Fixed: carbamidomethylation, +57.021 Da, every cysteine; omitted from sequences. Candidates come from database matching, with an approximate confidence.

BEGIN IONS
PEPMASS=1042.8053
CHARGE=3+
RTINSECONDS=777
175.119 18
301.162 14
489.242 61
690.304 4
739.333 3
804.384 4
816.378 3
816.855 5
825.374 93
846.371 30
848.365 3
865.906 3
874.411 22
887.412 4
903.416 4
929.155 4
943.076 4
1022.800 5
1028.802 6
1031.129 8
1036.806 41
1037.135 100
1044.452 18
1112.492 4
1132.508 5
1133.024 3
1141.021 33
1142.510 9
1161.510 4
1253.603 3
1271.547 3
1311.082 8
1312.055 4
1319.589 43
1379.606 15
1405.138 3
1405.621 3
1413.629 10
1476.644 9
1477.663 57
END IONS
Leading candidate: GSRPHSHGSPPHAGDGGRPPHSDNQDGQER - fairly confident, 90%
Formula: C125H188N50O46; Theoretical neutral mass: 3125.3909 Da; Error: +1.0 ppm; Matched intensity: 87%; Backbone bonds with an ion: 8 of 29; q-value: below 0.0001; From protein: Cystatin fetuin-A-type domain-containing protein (ahsg1, A0A8P4FWC9); Organism: Dicentrarchus labrax; Measured neutral mass: 3125.394 Da; Order not shown by the fragments: G1-R3, P4-G8, P10-D15, G16-R18, P19-D23, N24-D26, G27-E29
Peak identities: 175.119 [y1], 301.162 [b3], 489.242 [y4], 690.304 [y12++], 739.333 [b15++], 816.378 [b8], 816.855 [y15-NH3++], 825.374 [y15++], 846.371 [y7], 865.906 [b18-NH3++], 874.411 [b18++], 903.416 [b9], 1036.806 [precursor-H2O+++], 1037.135 [precursor-NH3+++], 1112.492 [y21++], 1132.508 [b23-NH3++], 1141.021 [b23++], 1311.082 [b26-NH3++], 1319.589 [b26++], 1379.606 [y12], 1413.629 [y27++], 1476.644 [b29++], 1477.663 [b15]

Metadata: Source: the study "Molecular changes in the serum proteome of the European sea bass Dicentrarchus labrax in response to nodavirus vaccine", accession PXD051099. The biological source of the sample is Dicentrarchus labrax. Recorded for this sample: material: blood serum. Cleavage enzyme: trypsin. Data were collected on Orbitrap Exploris 480.